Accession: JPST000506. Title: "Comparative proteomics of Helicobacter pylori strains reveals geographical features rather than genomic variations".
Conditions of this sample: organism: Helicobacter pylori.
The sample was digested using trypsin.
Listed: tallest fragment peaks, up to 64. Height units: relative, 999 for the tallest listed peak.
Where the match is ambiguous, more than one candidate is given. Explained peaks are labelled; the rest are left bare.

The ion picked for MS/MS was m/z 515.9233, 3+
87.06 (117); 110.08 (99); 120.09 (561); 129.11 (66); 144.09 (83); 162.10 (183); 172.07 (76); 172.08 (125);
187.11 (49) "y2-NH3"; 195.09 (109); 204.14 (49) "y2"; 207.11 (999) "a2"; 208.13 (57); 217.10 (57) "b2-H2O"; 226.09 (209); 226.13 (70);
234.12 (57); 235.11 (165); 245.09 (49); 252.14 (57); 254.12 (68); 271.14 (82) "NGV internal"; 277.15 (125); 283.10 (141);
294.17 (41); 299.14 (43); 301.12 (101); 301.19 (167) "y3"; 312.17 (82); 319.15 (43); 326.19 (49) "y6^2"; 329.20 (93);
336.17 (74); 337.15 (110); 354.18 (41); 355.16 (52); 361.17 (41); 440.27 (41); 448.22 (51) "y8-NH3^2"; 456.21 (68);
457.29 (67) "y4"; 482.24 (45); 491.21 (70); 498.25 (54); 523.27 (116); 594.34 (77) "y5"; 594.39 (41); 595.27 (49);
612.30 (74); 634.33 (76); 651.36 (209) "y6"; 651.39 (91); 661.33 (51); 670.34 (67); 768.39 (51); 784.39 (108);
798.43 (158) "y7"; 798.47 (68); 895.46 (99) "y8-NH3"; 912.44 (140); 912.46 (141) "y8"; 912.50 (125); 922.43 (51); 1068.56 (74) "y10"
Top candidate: SFENGVNFGHRPGK (99%)
Modified residues: none | Formula: C68H100N22O20 | Error: -0.2 ppm | Source protein: Glutamine synthetase (glnA, P94845) | Protein positions: 173-186 | Organism: Helicobacter pylori | Measured neutral mass: 1544.748 Da